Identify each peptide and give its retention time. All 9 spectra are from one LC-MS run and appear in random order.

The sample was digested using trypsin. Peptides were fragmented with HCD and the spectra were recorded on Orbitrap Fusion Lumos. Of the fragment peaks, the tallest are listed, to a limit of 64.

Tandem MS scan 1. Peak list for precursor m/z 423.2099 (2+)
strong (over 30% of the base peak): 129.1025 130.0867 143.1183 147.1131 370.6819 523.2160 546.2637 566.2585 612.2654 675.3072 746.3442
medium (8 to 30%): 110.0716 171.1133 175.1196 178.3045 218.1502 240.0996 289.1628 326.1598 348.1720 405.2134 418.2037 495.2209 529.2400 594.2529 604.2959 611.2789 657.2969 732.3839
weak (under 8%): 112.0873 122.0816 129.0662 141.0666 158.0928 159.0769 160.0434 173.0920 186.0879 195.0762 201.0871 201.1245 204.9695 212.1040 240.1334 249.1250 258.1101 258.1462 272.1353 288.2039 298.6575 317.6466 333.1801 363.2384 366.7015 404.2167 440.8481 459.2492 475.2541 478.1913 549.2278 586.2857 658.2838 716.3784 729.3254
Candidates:
1. VAEQENR (almost certain)
Peak annotations: imm. R-17 112.0873, a2 143.1183, y1-17 158.0928, b2 171.1133, y1 175.1196, y2-17 272.1353, y2 289.1628, y3 418.2037, y4-17 529.2400, y4 546.2637, y5-18 657.2969, y5-17 658.2838, y5 675.3072, y6 746.3442
Retention time: 9.8 min

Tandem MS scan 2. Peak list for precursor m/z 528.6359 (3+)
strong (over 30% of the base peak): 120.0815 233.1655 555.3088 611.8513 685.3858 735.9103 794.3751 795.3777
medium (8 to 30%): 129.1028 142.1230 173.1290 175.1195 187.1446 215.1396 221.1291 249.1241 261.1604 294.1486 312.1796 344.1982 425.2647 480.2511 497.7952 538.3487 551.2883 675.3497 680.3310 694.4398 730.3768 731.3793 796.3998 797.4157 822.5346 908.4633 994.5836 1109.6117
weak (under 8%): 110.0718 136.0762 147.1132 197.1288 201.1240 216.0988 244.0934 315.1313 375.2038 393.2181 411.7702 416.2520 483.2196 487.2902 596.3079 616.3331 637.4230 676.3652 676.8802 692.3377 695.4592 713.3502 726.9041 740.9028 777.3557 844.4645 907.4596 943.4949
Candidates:
1. ITFIDGDKGVLLHR (almost certain)
Peak annotations: imm. H 110.0718, imm. F 120.0815, y1 175.1195, a2 187.1446, b2-18 197.1288, b2 215.1396, internal TF-28 221.1291, internal FI-28 233.1655, internal TF 249.1241, internal FI 261.1604, y2 312.1796, b3-18 344.1982, y7^2 411.7702, y3 425.2647, y9^2 497.7952, y4 538.3487, y10^2 555.3088, y11^2 611.8513, y5 637.4230, y12^2 685.3858, y6 694.4398, y13-18^2 726.9041, y13^2 735.9103, y7 822.5346, y9 994.5836, y10 1109.6117
Probable co-eluting peptide: ERIEFLNEASVM(ox)K, charge 3, m/z 527.94; its peaks: y1 147.1132, y2 294.1486, y3 393.2181, y4 480.2511, y5 551.2883, b5 675.3497, y6 680.3310, y7 794.3751, y8 907.4596
Retention time: 36.3 min

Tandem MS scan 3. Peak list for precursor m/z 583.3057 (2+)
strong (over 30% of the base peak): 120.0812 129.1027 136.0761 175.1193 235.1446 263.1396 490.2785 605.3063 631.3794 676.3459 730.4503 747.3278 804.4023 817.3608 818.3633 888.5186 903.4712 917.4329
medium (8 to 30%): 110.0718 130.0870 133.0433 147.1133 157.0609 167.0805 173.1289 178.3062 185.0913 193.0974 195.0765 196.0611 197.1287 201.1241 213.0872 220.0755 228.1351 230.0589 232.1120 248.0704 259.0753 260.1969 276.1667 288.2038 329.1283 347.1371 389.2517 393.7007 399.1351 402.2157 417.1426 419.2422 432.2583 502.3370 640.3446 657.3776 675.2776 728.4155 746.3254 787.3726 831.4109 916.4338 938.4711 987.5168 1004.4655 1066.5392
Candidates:
1. VYVQADAPFR (almost certain)
Peak annotations: imm. F 120.0812, imm. Y 136.0761, y1 175.1193, internal VQ 228.1351, a2 235.1446, b2 263.1396, y7-18^2 393.7007, y3-17 402.2157, y3 419.2422, y4 490.2785, y5 605.3063, y6 676.3459, y7-17 787.3726, y7 804.4023, y8 903.4712, y9 1066.5392
Retention time: 29.0 min

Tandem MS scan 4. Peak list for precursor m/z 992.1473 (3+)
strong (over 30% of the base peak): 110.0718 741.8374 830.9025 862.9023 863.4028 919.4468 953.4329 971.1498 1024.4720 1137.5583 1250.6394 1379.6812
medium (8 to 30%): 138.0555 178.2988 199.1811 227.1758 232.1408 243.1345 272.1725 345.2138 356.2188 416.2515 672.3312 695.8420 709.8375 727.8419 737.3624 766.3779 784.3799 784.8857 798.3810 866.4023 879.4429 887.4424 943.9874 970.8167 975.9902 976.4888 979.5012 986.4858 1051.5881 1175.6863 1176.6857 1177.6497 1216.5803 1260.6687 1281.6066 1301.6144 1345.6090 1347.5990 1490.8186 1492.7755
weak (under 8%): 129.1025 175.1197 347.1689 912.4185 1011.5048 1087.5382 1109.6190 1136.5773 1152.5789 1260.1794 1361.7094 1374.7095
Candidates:
1. AM(ox)EQEVVRQEEHIELIASENYTSPR (almost certain)
Peak annotations: imm. H 110.0718, y1 175.1197, internal LI-28 199.1811, internal LI 227.1758, internal IE 243.1345, y2 272.1725, internal IEL 356.2188, y6 737.3624, b12^2 741.8374, b13^2 798.3810, b14^2 862.9023, b14^2 M+1 863.4028, y7 866.4023, b15^2 919.4468, y8 953.4329, precursor-64^3 970.8167, precursor-64^3 M+1 971.1498, b16^2 975.9902, b16^2 M+1 976.4888, b17^2 1011.5048, y9 1024.4720, y10 1137.5583, y11 1250.6394, b11-64 1281.6066, b11 1345.6090, y12 1379.6812, y13 1492.7755
Retention time: 44.0 min

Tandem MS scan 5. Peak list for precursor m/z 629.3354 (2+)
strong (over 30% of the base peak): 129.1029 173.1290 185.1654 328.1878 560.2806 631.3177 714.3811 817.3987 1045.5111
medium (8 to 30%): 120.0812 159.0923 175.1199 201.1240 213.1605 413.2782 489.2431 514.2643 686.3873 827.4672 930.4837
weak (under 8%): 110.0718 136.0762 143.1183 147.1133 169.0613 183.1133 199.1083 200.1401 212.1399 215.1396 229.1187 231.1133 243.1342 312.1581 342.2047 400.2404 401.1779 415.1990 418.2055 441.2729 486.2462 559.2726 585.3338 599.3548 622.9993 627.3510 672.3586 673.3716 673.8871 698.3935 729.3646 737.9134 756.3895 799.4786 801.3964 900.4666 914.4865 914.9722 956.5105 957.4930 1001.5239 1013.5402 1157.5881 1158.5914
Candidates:
1. VIDIWAAANER (almost certain)
Peak annotations: imm. W 159.0923, y1 175.1199, a2 185.1654, internal ID-28 201.1240, b2 213.1605, internal ID 229.1187, b3 328.1878, internal IDI 342.2047, y3-17 401.1779, a4 413.2782, internal DIW 415.1990, y3 418.2055, b4 441.2729, y4 489.2431, y5 560.2806, a5 599.3548, b5 627.3510, y6 631.3177, b6 698.3935, y7 817.3987, y8 930.4837, y9 1045.5111, y10 1158.5914
Retention time: 46.8 min

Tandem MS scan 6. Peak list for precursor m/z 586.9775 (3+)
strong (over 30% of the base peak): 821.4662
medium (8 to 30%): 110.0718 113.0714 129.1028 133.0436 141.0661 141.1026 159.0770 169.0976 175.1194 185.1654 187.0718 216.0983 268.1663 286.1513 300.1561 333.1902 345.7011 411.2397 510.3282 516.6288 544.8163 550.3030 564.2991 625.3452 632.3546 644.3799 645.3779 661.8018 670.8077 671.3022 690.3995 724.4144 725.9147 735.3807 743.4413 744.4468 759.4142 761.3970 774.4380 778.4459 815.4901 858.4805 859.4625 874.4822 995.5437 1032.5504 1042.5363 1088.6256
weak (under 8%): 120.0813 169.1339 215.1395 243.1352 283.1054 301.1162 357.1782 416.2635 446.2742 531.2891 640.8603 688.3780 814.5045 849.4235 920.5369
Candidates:
1. DALEGNAPAVPVDVVHR (almost certain)
Peak annotations: imm. H 110.0718, a2 159.0770, y1 175.1194, b2 187.0718, internal PAV 268.1663, internal EGN-18 283.1054, b3 300.1561, internal EGN 301.1162, y10^2 544.8163, y5 625.3452, b7 671.3022, y6 724.4144, y7 821.4662, y8 920.5369, y10 1088.6256
Retention time: 34.0 min

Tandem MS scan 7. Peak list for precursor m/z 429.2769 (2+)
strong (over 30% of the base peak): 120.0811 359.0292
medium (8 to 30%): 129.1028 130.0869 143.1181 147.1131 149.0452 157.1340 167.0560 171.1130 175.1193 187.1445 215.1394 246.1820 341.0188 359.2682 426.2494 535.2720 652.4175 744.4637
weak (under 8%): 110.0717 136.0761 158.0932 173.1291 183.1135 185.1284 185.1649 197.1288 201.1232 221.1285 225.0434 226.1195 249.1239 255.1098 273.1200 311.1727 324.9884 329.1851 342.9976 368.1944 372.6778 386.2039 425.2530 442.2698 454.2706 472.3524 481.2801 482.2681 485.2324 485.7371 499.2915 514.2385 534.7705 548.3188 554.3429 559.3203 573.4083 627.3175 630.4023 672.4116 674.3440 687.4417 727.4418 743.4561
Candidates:
1. LGNTILVK (almost certain)
Peak annotations: y1-18 129.1028, y1-17 130.0869, a2 143.1181, y1 147.1131, b2 171.1130, y2 246.1820, internal GNT-18 255.1098, internal GNT 273.1200, internal NTI-18 311.1727, internal NTI 329.1851, y3 359.2682, b4-18 368.1944, b4 386.2039, internal NTIL 442.2698, y4 472.3524, b5-18 481.2801, b5-17 482.2681, b5 499.2915, y6 687.4417, y7-17 727.4418, y7 744.4637
Retention time: 21.1 min

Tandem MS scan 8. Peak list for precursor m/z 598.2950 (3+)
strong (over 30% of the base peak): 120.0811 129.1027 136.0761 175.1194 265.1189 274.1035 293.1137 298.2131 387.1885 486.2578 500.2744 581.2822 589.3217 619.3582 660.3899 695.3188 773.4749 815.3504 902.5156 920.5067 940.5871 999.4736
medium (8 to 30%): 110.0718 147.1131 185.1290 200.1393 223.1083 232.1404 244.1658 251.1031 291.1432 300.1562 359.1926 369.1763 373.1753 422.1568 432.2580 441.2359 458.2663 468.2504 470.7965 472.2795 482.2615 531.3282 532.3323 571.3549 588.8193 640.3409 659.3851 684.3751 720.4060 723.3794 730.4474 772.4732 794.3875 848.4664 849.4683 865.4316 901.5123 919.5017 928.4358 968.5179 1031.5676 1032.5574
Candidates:
1. MDRPEWIAVNPHDGR (highly likely)
Peak annotations: imm. H 110.0718, y1 175.1194, y2 232.1404, y5^2 291.1432, y5 581.2822, y6 695.3188, y7 794.3875, b6 815.3504, y8 865.4316, b7 928.4358, b8 999.4736
Probable co-eluting peptide: YEELQVTVGR, charge 2, m/z 597.31; its peaks: b2 293.1137, b3 422.1568, y4 432.2580, y5 531.3282, y6 659.3851, y7 772.4732, y8 901.5123
Retention time: 29.3 min

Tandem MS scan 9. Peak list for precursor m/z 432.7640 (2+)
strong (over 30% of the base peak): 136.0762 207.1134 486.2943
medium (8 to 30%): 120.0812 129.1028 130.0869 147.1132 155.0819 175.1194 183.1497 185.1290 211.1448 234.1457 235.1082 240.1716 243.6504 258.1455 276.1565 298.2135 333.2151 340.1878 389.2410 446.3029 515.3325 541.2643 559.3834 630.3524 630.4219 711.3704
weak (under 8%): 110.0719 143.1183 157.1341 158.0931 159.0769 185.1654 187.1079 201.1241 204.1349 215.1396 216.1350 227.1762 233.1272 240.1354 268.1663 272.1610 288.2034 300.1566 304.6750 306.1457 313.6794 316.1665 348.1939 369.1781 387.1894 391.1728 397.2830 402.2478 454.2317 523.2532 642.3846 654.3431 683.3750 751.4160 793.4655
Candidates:
1. AYALLVSK (almost certain)
Peak annotations: y1-18 129.1028, y1-17 130.0869, imm. Y 136.0762, y1 147.1132, internal AL-28 157.1341, internal AL 185.1290, internal VS 187.1079, a2 207.1134, y4-17^2 215.1396, y2-18 216.1350, internal LL 227.1762, y2 234.1457, b2 235.1082, internal ALL 298.2135, b3 306.1457, y3 333.2151, internal YAL 348.1939, internal ALLV 397.2830, y4 446.3029, y5 559.3834, y6 630.4219
Retention time: 28.0 min